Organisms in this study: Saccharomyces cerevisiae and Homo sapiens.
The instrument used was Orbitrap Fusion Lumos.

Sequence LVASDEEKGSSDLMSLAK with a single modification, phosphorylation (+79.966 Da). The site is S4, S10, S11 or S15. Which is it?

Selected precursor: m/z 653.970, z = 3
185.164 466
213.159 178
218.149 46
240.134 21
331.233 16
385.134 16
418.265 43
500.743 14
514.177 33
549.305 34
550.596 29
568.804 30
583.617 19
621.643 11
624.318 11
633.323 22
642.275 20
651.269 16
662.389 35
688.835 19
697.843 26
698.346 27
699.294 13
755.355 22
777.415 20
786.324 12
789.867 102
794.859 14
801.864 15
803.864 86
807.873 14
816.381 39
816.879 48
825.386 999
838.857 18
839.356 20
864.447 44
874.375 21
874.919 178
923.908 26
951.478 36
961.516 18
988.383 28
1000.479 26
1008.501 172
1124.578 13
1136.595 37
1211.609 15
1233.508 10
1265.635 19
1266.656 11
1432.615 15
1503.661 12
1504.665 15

S4 is the site: LVAS[+79.9663]DEEKGSSDLMSLAK. y9 at 951.478, y10 at 1008.501 and y11 at 1136.595 will fit S4 but will not fit S10. Compatible with y8 at 864.447, y10 at 1008.501 and y11 at 1136.595: S4. Not compatible: S11. It is S4, and not S15, that fits y4 at 418.265, y8 at 864.447 and y10 at 1008.501.

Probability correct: 0.99
Identified fragments: a2 (185.16), b2 (213.16), y2 (218.15), y3 (331.23), y4 (418.27), y5 (549.31), y11^2 (568.80), y12-H2O^2 (624.32), y12^2 (633.32), y6 (662.39), y13-H2O^2 (688.84), y13^2 (697.84), y13^2 M+1 (698.35), y14^2 (755.36), y7 (777.42), y15-H3PO4^2 (789.87), y16-H3PO4^2 (825.39), y15^2 (838.86), y15^2 M+1 (839.36), y8 (864.45), y16^2 (874.38), y17-H3PO4^2 (874.92), y17^2 (923.91), y9 (951.48), y10 (1008.50), y11 (1136.60), y12 (1265.64), y12 M+1 (1266.66)